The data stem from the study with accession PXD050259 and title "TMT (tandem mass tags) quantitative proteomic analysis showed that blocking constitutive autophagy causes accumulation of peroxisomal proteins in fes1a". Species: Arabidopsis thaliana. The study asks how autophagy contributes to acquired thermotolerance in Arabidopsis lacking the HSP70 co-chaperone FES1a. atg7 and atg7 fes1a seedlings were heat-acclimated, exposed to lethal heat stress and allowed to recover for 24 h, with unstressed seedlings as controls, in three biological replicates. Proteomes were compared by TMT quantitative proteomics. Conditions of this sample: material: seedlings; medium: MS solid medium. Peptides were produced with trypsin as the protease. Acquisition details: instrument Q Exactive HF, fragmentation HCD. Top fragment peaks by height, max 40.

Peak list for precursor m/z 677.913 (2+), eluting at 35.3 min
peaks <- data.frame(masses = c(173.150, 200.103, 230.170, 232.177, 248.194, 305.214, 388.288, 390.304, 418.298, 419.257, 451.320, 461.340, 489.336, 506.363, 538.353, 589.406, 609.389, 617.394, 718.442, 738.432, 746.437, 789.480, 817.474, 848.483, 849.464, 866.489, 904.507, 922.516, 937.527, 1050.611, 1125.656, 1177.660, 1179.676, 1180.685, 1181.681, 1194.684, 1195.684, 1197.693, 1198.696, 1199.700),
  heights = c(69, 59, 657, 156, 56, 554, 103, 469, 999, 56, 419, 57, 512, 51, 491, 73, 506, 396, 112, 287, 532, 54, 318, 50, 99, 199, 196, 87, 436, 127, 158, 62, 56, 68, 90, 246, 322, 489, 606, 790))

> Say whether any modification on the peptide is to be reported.
Yes, this peptide has a TMTpro tag on the N-terminus and a TMTpro tag on K7.

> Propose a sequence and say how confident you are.
#1 (+304.21)-LAQEASK(+304.21), probability 0.99

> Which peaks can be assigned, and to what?
451.320 → y1
538.353 → y2
609.389 → y3
738.432 → y4
866.489 → y5
937.527 → y6
418.298 → b1
489.336 → b2
617.394 → b3
746.437 → b4
817.474 → b5
904.507 → b6
848.483 → y5-18
849.464 → y5-17
390.304 → a1
461.340 → a2
718.442 → a4
789.480 → a5
200.103 → AQ internal
305.214 → tag ion

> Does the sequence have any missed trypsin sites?
No.

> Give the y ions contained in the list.
y1, y2, y3, y4, y5 and y6.

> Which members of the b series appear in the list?
b1, b2, b3, b4, b5 and b6.

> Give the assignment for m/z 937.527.
m/z 937.527 corresponds to y6, i.e. the last 6 residues (AQEASK), charge 1+.